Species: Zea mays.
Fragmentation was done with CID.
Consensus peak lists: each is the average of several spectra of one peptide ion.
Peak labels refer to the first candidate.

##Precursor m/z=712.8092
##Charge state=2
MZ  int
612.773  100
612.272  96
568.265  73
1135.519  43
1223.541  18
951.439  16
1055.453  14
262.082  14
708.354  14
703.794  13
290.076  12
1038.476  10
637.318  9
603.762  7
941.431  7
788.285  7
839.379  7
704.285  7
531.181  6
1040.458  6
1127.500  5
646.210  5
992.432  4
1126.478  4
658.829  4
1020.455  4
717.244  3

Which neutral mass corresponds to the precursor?
1423.604 Da, the result of (m/z minus 1.00728) times 2.

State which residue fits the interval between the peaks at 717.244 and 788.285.
The step is 71.041; alanine (A) has residue mass 71.037 and matches it.

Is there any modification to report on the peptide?
Yes. The peptide carries the following: carbamidomethylation on C1.

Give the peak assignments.
- 262.082: a2
- 290.076: b2
- 531.181: b5
- 568.265: y11++
- 637.318: y5
- 646.210: b6
- 703.794: precursor-H2O++
- 704.285: precursor-NH3++
- 708.354: y6
- 717.244: b7
- 788.285: b8
- 951.439: y9
- 1020.455: y10-H2O
- 1038.476: y10
- 1135.519: y11

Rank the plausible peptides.
C[Carbamidomethyl]EPSGDAAYGELR (0.99)

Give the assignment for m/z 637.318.
Identity of m/z 637.318: y5 - the last 5 residues (YGELR), charge 1+.

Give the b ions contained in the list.
b2, b5, b6, b7 and b8.

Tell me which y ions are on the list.
y5, y6, y9, y10 and y11.